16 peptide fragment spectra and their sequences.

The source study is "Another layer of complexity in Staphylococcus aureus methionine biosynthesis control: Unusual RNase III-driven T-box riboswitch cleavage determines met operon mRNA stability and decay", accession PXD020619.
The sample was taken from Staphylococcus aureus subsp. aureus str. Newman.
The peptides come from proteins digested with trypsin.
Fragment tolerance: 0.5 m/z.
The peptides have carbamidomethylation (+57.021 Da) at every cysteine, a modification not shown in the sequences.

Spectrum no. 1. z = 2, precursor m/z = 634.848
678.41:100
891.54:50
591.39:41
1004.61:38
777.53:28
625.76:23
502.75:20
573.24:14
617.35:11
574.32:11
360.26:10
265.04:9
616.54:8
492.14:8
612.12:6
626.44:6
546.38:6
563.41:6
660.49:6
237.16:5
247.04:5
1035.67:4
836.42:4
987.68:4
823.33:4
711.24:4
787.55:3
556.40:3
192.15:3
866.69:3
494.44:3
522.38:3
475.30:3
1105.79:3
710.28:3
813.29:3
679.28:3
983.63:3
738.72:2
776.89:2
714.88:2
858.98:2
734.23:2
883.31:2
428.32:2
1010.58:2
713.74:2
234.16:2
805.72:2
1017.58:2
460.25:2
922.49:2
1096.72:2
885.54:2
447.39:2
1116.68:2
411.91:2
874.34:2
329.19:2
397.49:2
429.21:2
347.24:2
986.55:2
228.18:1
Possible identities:
  YTINVSPFLSK [99%]
Explained peaks: 234.16 (y2); 237.16 (a2); 265.04 (b2); 347.24 (y3); 360.26 (b3-H2O); 475.30 (b4-NH3); 492.14 (b4); 494.44 (y4); 502.75 (y9(2+)); 563.41 (a5); 573.24 (b5-H2O or y5-H2O); 591.39 (y5); 625.76 (parent-H2O(2+)); 678.41 (y6); 679.28 (y6+i); 777.53 (y7); 891.54 (y8); 922.49 (b8); 987.68 (y9-NH3); 1004.61 (y9); 1017.58 (b9-H2O); 1035.67 (b9)

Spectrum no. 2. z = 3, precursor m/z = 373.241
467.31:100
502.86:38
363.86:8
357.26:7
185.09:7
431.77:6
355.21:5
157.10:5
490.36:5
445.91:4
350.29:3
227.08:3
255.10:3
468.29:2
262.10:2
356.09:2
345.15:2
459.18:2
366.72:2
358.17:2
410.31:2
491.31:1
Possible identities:
  LAAYIIGIKR [90%]
Explained peaks: 185.09 (b2); 350.29 (y6(2+)); 431.77 (y7(2+)); 467.31 (y8(2+)); 502.86 (y9(2+))

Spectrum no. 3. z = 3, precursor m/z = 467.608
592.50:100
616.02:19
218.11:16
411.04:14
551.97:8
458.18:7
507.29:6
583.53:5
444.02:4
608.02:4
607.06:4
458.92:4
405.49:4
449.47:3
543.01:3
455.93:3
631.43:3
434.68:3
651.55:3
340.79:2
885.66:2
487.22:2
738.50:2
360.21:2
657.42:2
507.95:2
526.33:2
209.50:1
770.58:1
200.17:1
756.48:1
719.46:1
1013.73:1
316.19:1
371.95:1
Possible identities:
  AVKEATGLGLKDAK [90%]
Explained peaks: 218.11 (y2); 411.04 (y12(3+)); 487.22 (y10(2+)); 543.01 (y11-H2O(2+)); 551.97 (y11(2+)); 592.50 (b12(2+)); 607.06 (y12-H2O(2+)); 616.02 (y12(2+)); 631.43 (y6); 657.42 (b7); 770.58 (b8)

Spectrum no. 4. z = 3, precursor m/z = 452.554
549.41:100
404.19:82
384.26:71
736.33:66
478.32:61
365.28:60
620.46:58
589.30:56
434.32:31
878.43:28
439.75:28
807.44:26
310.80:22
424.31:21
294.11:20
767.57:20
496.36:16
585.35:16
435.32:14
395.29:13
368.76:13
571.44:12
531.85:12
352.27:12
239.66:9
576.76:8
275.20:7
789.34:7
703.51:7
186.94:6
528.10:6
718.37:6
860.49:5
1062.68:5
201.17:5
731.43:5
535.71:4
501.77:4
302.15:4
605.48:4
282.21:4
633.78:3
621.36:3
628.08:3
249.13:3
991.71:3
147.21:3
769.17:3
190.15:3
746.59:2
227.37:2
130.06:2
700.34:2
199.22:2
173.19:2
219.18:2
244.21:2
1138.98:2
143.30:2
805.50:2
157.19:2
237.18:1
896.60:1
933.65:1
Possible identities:
  ADDSAEFAALAFK [99%]
Explained peaks: 147.21 (y1); 239.66 (y4(2+)); 275.20 (y5(2+)); 294.11 (y2); 302.15 (b3); 310.80 (y6(2+)); 365.28 (y3); 368.76 (b7(2+)); 384.26 (y7(2+)); 395.29 (b8-H2O(2+)); 404.19 (b8(2+)); 439.75 (b9(2+)); 478.32 (y4); 496.36 (b10(2+)); 528.10 (y10(2+)); 531.85 (b11(2+)); 549.41 (y5); 585.35 (y11(2+)); 589.30 (b6); 605.48 (b12(2+)); 620.46 (y6); 621.36 (y6+i); 718.37 (b7-H2O); 736.33 (b7); 767.57 (y7); 789.34 (b8-H2O); 807.44 (b8); 860.49 (b9-H2O); 878.43 (b9); 896.60 (y8); 1062.68 (b11)

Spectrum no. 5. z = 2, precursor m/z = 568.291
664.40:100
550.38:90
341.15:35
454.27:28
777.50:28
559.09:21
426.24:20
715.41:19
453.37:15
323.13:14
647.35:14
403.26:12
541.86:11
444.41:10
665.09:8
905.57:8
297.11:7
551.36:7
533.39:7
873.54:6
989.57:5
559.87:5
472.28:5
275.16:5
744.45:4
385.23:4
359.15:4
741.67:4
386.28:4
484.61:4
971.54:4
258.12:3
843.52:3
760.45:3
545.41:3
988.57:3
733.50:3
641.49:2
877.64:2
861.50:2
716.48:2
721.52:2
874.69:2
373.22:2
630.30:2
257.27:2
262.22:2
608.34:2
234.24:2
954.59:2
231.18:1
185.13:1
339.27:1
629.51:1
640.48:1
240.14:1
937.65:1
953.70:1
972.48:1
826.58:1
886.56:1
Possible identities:
  ETQINFQQK [99%]
Explained peaks: 231.18 (b2); 258.12 (y2-NH3); 275.16 (y2); 341.15 (b3-H2O); 359.15 (b3); 385.23 (y3-H2O); 403.26 (y3); 453.37 (y7(2+)); 454.27 (b4-H2O); 472.28 (b4); 533.39 (y4-NH3); 550.38 (y4); 551.36 (y4+i); 647.35 (y5-NH3); 664.40 (y5); 715.41 (b6-H2O); 733.50 (b6); 760.45 (y6-NH3); 777.50 (y6); 843.52 (b7-H2O); 861.50 (b7); 905.57 (y7); 971.54 (b8-H2O); 988.57 (y8-H2O)

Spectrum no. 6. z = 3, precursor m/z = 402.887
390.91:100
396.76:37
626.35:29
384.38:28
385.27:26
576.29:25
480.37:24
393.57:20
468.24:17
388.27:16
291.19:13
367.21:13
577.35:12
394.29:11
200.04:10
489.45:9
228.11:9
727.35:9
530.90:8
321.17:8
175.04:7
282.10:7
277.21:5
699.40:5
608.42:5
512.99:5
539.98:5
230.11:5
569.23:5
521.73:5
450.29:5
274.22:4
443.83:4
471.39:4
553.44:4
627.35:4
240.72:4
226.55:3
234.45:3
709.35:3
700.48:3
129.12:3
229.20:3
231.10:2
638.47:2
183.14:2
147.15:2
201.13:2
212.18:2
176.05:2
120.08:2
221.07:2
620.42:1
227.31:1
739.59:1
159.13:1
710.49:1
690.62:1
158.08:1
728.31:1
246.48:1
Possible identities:
  TKHLTGTFSSK [99%]
Explained peaks: 120.08 (Imm-F); 129.12 (y1-H2O); 147.15 (y1); 212.18 (b2-H2O); 230.11 (b2); 291.19 (b5(2+)); 321.17 (y3); 367.21 (b3); 396.76 (parent-H2O(3+)); 443.83 (b8(2+)); 450.29 (y4-H2O); 468.24 (y4); 480.37 (b4 or y9-H2O(2+)); 489.45 (y9(2+)); 530.90 (b10(2+)); 569.23 (y5); 626.35 (y6); 627.35 (y6+i); 638.47 (b6); 709.35 (y7-H2O); 710.49 (y7-H2O+i); 727.35 (y7); 728.31 (y7+i)

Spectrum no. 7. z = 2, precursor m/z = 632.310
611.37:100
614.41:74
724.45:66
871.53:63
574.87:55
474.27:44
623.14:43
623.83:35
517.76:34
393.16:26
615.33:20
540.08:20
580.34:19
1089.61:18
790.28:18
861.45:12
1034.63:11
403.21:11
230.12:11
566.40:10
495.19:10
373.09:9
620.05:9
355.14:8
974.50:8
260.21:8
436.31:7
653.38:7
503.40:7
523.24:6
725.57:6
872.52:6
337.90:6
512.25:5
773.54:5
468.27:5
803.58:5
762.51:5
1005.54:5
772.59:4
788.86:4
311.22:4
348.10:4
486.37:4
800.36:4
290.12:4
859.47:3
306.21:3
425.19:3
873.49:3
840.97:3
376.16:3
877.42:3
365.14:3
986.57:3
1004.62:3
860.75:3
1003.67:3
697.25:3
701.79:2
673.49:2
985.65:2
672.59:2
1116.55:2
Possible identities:
  DNYFIHAIDR [99%]
Explained peaks: 230.12 (b2); 290.12 (y2); 306.21 (y5(2+)); 365.14 (a3); 376.16 (b3-NH3); 393.16 (b3); 403.21 (y3); 436.31 (y7(2+)); 474.27 (y4); 512.25 (a4); 517.76 (y8(2+)); 523.24 (b4-NH3); 540.08 (b4); 574.87 (y9(2+)); 611.37 (y5); 623.14 (parent-H2O(2+)); 653.38 (b5); 724.45 (y6); 725.57 (y6+i); 790.28 (b6); 861.45 (b7); 871.53 (y7); 872.52 (y7+i); 974.50 (b8); 1034.63 (y8); 1089.61 (b9)

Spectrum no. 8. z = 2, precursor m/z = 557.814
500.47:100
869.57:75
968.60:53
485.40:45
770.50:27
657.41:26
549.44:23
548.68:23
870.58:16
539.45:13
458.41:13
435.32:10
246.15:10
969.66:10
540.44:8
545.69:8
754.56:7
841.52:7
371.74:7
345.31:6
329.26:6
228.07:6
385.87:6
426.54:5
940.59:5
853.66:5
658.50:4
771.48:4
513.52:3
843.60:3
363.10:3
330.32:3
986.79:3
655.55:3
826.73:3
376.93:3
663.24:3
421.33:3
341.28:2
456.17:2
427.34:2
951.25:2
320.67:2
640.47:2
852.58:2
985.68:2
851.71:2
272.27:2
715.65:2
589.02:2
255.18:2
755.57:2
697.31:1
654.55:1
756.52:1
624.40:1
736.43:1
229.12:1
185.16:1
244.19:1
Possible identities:
  DRQQEIVVK [99%]
Explained peaks: 244.19 (a2); 246.15 (y2); 255.18 (b2-NH3); 345.31 (y3); 435.32 (b7(2+)); 458.41 (y4); 500.47 (y8(2+)); 548.68 (parent-H2O(2+)); 640.47 (b5-NH3); 657.41 (b5); 658.50 (b5+i); 770.50 (b6); 771.48 (b6+i); 841.52 (a7); 843.60 (y7); 869.57 (b7); 870.58 (b7+i); 940.59 (a8); 968.60 (b8); 969.66 (b8+i)

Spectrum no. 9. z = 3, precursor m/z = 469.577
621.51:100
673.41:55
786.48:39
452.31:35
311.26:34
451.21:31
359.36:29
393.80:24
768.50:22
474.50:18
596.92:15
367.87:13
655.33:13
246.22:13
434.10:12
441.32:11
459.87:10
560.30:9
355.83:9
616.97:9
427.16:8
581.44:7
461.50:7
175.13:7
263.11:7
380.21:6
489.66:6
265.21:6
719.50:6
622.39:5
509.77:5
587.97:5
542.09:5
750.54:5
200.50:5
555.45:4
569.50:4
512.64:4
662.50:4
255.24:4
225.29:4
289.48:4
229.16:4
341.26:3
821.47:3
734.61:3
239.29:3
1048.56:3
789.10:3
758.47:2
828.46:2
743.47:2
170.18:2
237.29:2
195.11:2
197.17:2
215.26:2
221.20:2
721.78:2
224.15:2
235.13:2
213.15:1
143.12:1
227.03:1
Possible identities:
  TIDDDLLFDIAR [99%]
Explained peaks: 175.13 (y1); 215.26 (b2); 246.22 (y2); 311.26 (y5(2+)); 359.36 (y3); 367.87 (y6(2+)); 393.80 (b7(2+)); 474.50 (y4); 560.30 (b5); 581.44 (b10(2+)); 596.92 (y10(2+)); 616.97 (b11(2+)); 621.51 (y5); 622.39 (y5+i); 655.33 (b6-H2O); 673.41 (b6); 734.61 (y6); 768.50 (b7-H2O); 786.48 (b7); 1048.56 (b9)

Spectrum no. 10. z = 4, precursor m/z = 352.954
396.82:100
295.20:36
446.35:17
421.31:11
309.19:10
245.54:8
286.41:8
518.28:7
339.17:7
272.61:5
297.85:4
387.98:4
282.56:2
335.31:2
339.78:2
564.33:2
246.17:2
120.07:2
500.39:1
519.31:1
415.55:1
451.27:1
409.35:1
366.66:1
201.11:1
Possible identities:
  FKELVDLFNKR [99%]
Explained peaks: 297.85 (y7(3+)); 309.19 (b5(2+)); 339.17 (y5(2+)); 396.82 (y6(2+)); 421.31 (y10(3+)); 446.35 (y7(2+)); 518.28 (b4); 519.31 (b4+i)

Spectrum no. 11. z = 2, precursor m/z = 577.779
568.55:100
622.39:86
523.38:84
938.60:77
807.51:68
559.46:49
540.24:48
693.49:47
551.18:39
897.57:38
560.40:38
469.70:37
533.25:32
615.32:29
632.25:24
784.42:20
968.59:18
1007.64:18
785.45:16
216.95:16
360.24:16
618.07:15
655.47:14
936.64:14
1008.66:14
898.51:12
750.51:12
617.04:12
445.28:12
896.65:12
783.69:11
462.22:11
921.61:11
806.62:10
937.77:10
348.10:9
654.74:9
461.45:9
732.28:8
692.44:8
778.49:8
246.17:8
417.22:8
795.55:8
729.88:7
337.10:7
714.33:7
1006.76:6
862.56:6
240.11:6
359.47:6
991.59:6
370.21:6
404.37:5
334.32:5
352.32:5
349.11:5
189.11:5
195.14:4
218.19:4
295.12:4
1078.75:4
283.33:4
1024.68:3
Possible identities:
  SEMNAVYNVK [99%]
Explained peaks: 189.11 (a2); 246.17 (y2); 348.10 (b3); 360.24 (y3); 404.37 (y7(2+)); 445.28 (b4-NH3); 462.22 (b4); 469.70 (y8(2+)); 523.38 (y4); 533.25 (b5); 568.55 (parent-H2O(2+)); 615.32 (b6-NH3); 622.39 (y5); 632.25 (b6); 693.49 (y6); 795.55 (b7); 807.51 (y7); 938.60 (y8); 991.59 (b9-NH3)

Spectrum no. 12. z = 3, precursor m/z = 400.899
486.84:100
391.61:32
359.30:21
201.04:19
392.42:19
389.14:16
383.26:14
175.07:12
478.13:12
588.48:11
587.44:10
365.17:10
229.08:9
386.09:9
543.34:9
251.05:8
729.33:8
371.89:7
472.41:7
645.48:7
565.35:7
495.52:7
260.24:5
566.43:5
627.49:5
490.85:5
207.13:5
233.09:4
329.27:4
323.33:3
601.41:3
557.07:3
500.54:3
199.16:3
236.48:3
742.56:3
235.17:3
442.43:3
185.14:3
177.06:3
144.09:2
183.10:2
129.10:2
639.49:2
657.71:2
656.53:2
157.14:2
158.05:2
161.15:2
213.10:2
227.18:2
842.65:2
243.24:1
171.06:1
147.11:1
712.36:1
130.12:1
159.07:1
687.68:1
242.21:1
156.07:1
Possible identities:
  DLKEQDLVIK [99%]
Explained peaks: 229.08 (b2); 260.24 (y2); 329.27 (a3); 359.30 (y3); 365.17 (b6(2+)); 472.41 (y4); 486.84 (y8(2+)); 543.34 (y9(2+)); 587.44 (y5); 729.33 (b6)

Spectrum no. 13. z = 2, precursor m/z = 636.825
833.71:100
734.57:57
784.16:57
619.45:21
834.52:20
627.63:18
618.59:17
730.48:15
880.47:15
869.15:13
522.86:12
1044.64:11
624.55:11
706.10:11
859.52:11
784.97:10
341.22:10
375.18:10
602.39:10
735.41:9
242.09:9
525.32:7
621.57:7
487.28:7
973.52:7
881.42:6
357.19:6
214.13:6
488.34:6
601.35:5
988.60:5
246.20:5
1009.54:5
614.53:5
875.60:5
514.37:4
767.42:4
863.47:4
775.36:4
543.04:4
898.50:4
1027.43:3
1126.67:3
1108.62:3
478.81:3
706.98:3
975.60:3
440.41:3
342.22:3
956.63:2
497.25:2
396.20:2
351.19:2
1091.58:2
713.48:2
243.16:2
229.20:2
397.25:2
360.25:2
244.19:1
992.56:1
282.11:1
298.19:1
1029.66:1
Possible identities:
  EVANEQNIEVK [99%]
Explained peaks: 246.20 (y2); 375.18 (y3); 396.20 (b4-H2O); 487.28 (y8(2+)); 488.34 (y4); 522.86 (y9(2+)); 525.32 (b5-H2O); 602.39 (y5); 627.63 (parent-H2O(2+)); 730.48 (y6); 767.42 (b7-H2O); 859.52 (y7); 880.47 (b8-H2O); 898.50 (b8); 973.52 (y8); 1009.54 (b9-H2O); 1027.43 (b9); 1044.64 (y9); 1108.62 (b10-H2O)

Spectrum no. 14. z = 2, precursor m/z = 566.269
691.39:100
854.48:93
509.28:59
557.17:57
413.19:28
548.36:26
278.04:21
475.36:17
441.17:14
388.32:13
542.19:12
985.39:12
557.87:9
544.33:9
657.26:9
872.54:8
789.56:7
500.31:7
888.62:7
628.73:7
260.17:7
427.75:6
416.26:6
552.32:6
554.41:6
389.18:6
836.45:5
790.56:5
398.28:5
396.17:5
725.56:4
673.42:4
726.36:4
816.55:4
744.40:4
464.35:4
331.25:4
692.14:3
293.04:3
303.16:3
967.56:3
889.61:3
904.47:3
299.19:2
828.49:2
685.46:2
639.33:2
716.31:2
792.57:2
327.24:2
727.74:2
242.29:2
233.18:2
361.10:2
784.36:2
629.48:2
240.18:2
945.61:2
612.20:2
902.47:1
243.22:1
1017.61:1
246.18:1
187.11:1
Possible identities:
  GGYYESSGALK [99%]
Explained peaks: 242.29 (y2-H2O); 278.04 (b3); 331.25 (y3); 388.32 (y4); 413.19 (a4); 427.75 (y8(2+)); 441.17 (b4); 475.36 (y5); 509.28 (y9(2+)); 542.19 (a5); 544.33 (y6-H2O); 552.32 (b5-H2O); 557.17 (parent-H2O(2+)); 639.33 (b6-H2O); 657.26 (b6); 673.42 (y7-H2O); 691.39 (y7); 716.31 (a7); 744.40 (b7); 836.45 (y8-H2O); 854.48 (y8); 872.54 (b9); 985.39 (b10)

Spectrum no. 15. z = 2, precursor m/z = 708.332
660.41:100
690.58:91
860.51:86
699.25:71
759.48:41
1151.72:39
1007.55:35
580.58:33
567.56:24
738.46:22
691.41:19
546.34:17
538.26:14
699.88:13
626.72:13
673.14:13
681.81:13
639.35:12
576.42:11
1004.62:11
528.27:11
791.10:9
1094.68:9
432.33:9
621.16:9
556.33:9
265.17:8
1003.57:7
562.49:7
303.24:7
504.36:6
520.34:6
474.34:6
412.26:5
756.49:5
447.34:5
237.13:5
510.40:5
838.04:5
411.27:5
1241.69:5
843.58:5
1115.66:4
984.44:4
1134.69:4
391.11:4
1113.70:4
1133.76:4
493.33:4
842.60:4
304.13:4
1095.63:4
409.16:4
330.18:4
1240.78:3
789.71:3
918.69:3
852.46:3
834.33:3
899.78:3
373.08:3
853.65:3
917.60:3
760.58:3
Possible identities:
  YTGSFTVNNEQR [99%]
Explained peaks: 237.13 (a2); 265.17 (b2); 303.24 (y2); 409.16 (b4); 432.33 (y3); 504.36 (y8(2+)); 528.27 (a5 or y4-H2O); 538.26 (b5-H2O); 546.34 (y4); 556.33 (b5); 567.56 (y10-H2O(2+)); 576.42 (y10(2+)); 639.35 (b6-H2O); 660.41 (y5); 699.25 (parent-H2O(2+)); 738.46 (b7-H2O); 756.49 (b7); 759.48 (y6); 760.58 (y6+i); 843.58 (y7-NH3); 852.46 (b8-H2O); 860.51 (y7); 984.44 (b9); 1007.55 (y8); 1094.68 (y9); 1113.70 (b10); 1134.69 (y10-NH3); 1151.72 (y10); 1241.69 (b11)

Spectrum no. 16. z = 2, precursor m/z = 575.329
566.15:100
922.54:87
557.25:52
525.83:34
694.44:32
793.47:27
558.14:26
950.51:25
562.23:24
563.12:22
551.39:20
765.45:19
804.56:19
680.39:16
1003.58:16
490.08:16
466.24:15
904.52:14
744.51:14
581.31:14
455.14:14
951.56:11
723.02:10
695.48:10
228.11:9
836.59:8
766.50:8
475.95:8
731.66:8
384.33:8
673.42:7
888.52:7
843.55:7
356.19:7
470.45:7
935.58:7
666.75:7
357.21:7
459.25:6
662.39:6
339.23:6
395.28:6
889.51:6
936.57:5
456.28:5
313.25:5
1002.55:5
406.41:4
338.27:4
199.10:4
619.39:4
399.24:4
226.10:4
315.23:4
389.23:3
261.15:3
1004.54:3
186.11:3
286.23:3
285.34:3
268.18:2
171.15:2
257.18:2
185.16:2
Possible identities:
  VKEIEQYIK [99%]
Explained peaks: 228.11 (b2); 339.23 (b3-H2O); 357.21 (b3); 470.45 (b4); 525.83 (y8(2+)); 551.39 (y4); 566.15 (parent-H2O(2+)); 581.31 (b5-H2O); 662.39 (y5-H2O); 680.39 (y5); 793.47 (y6); 904.52 (y7-H2O); 922.54 (y7); 1003.58 (b8); 1004.54 (b8+i)